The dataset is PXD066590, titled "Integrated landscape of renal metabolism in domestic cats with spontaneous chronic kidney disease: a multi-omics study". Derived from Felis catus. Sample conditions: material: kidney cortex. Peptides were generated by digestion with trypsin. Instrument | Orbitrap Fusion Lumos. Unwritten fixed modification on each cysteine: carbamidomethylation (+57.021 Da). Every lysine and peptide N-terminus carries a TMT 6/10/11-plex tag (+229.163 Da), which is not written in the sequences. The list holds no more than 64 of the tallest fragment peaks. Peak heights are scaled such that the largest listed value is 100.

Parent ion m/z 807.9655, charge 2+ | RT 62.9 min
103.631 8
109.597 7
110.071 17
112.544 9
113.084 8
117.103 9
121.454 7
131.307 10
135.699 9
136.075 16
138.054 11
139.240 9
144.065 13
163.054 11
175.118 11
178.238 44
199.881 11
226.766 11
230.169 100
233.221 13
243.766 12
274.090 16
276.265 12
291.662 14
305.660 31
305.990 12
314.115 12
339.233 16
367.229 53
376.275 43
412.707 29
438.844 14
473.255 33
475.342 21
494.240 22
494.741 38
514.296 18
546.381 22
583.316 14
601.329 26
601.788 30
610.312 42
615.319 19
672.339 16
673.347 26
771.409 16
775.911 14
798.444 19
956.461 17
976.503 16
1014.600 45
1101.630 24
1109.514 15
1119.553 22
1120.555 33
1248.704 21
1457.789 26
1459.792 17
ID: HFSPEEIAVK, 0.99
Modifications: only the fixed ones
Calculated monoisotopic mass: 1613.9183 Da
Error: -1.1 ppm
Explained intensity: 36%
Protein match: SHSP domain-containing protein (HSPB6, A0ABI7X2P6)
Position in protein: 77-86
Organism: Felis catus
Observed mass: 1613.916 Da
What each peak is: H immonium at 110.071 | intact tag at 230.169 | a1 at 339.233 | b1 at 367.229 | y1 at 376.275 | y2 at 475.342 | b2 at 514.296 | y3 at 546.381 | b3-H2O at 583.316 | b3 at 601.329 | b6 at 956.461 | y7 at 1014.600 | y8 at 1101.630 | y9 at 1248.704